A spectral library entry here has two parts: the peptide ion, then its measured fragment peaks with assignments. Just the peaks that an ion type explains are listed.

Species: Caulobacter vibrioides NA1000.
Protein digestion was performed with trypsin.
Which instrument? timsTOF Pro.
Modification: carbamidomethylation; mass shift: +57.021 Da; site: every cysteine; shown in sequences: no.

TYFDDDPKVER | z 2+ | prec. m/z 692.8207
237.1213 (I=115) = a(2)
265.1189 (I=35) = b(2)
403.2289 (I=11) = y(3)
412.1852 (I=13) = b(3)
426.1676 (I=12) = int(YFD)
429.7119 (I=12) = y(7)++
478.7165 (I=12) = y(8)-NH3++
605.7620 (I=14) = b(10)++
628.3764 (I=391) = y(5)
642.2944 (I=73) = y(10)++
642.7985 (I=76) = y(10)++ M+1
683.8157 (I=77) = p-H2O++
743.4019 (I=48) = y(6)
757.2701 (I=51) = b(6)
858.4317 (I=81) = y(7)
973.4590 (I=183) = y(8)
1120.5251 (I=519) = y(9)
1210.5280 (I=11) = b(10)
1384.6350 (I=1000) = p
Confidence: almost certain

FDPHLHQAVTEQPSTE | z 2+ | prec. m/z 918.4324
336.1364 (I=23) = y(3)
415.1785 (I=23) = y(4)-H2O
433.1913 (I=352) = y(4)
543.2421 (I=33) = y(5)-H2O
561.2478 (I=45) = y(5)
638.3190 (I=21) = b(11)++
747.3541 (I=22) = b(6)
791.3389 (I=94) = y(7)
875.4089 (I=44) = b(7)
890.4088 (I=11) = y(8)
909.4272 (I=26) = p-H2O++
946.4570 (I=17) = b(8)
1045.5186 (I=76) = b(9)
1275.6210 (I=57) = b(11)
1403.6674 (I=236) = b(12)
1500.7190 (I=44) = b(13)
1573.7627 (I=244) = y(14)
1587.7502 (I=49) = b(14)
1670.7941 (I=31) = b(15)-H2O
1688.8192 (I=61) = b(15)
1835.8558 (I=1000) = p
Confidence: almost certain